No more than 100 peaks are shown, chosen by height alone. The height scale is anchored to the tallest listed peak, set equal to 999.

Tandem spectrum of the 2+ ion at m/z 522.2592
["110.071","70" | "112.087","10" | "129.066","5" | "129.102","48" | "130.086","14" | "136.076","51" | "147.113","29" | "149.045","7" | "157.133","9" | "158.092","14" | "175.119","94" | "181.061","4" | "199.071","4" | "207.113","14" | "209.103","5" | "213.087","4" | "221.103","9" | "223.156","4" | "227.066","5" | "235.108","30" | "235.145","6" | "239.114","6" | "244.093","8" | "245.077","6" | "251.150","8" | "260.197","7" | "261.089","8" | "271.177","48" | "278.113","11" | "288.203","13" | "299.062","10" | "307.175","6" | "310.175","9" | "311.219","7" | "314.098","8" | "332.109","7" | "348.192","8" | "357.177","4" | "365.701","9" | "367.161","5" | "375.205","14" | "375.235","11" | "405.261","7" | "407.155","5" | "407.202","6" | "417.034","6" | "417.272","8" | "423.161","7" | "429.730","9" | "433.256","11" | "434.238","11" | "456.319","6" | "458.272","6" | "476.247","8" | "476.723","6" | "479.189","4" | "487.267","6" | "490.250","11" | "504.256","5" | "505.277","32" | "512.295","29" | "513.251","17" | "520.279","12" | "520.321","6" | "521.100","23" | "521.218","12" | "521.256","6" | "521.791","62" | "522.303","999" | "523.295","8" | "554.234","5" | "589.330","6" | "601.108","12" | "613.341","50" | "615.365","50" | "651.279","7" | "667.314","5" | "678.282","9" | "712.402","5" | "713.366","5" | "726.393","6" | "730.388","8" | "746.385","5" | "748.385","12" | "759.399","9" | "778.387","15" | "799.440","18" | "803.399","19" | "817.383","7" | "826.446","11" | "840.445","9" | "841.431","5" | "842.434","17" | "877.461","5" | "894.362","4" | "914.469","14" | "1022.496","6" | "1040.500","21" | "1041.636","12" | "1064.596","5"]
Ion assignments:
  175.119 y1
  375.235 y3
  512.295 y4
  613.341 y5
  307.175 y5^2+
  712.402 y6
  799.440 y7
  914.469 y8
  245.077 b2
  332.109 b3
  158.092 y1-NH3
  348.192 y6-NH3^2+
  227.066 b2-H2O
  314.098 b3-H2O
  651.279 b6-H2O
  513.251 precursor-H2O^2+
  110.071 immonium H
  112.087 immonium R-NH3
Proposed sequence: EDSVTHISR 0.99
Modifications: none
Chemical formula: C42H70N14O17
Monoisotopic mass: 1042.5043 Da
Mass error: -0.5 ppm
Order taken from the database: I7-S8

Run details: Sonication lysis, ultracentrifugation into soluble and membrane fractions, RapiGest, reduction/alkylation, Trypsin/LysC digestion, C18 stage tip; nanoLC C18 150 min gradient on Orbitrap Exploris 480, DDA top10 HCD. The enzyme used for digestion was trypsin. Acquisition was done on Orbitrap Exploris 480.